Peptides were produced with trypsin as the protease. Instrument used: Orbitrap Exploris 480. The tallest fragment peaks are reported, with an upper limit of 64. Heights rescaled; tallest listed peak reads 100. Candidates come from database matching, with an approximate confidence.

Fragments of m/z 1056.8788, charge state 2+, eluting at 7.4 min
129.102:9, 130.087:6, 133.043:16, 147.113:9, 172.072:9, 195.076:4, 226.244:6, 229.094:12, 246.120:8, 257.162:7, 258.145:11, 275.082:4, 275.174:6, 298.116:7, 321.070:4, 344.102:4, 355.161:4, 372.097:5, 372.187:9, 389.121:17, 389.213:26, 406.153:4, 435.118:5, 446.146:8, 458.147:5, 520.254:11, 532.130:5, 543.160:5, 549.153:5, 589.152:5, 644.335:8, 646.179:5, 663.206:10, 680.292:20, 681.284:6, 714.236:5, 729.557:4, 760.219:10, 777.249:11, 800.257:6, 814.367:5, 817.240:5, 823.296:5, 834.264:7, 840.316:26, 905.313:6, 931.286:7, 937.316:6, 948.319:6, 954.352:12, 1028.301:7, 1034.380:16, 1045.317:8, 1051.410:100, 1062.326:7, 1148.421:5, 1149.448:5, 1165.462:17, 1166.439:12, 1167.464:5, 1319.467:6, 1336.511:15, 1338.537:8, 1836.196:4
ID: NGGC[+57.0215]C[+57.0215]GGNGNNPNC[+57.0215]C[+57.0215]MNQK (99%)
Modifications: carbamidomethylation on C4, carbamidomethylation on C5, carbamidomethylation on C14 and carbamidomethylation on C15
Molecular formula: C75H121N31O31S5
Theoretical neutral mass: 2111.7448 Da
Mass error: -0.8 ppm
Bonds covered: 16 of 18
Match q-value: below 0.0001
Measured neutral mass: 2111.743 Da
Order not shown by the fragments: N1-G2
Peak annotations: 129.102 -> y1-H2O; 130.087 -> y1-NH3; 133.043 -> C(cam) immonium; 147.113 -> y1; 172.072 -> b2; 229.094 -> b3; 257.162 -> y2-H2O; 258.145 -> y2-NH3; 275.082 -> int. NC[+57.0215]; 275.174 -> y2; 321.070 -> int. C[+57.0215]C[+57.0215]; 372.097 -> b4-NH3; 372.187 -> y3-NH3; 389.121 -> b4; 389.213 -> y3; 520.254 -> y4; 532.130 -> b5-NH3; 549.153 -> b5; 589.152 -> b6-NH3; 646.179 -> b7-NH3; 663.206 -> b7; 680.292 -> y5; 760.219 -> b8-NH3; 777.249 -> b8; 817.240 -> b9-NH3; 823.296 -> y6-NH3; 834.264 -> b9; 840.316 -> y6; 931.286 -> b10-NH3; 937.316 -> y7-NH3; 948.319 -> b10; 954.352 -> y7; 1034.380 -> y8-NH3; 1045.317 -> b11-NH3; 1051.410 -> y8; 1062.326 -> b11; 1148.421 -> y9-NH3; 1165.462 -> y9; 1319.467 -> y11-NH3; 1336.511 -> y11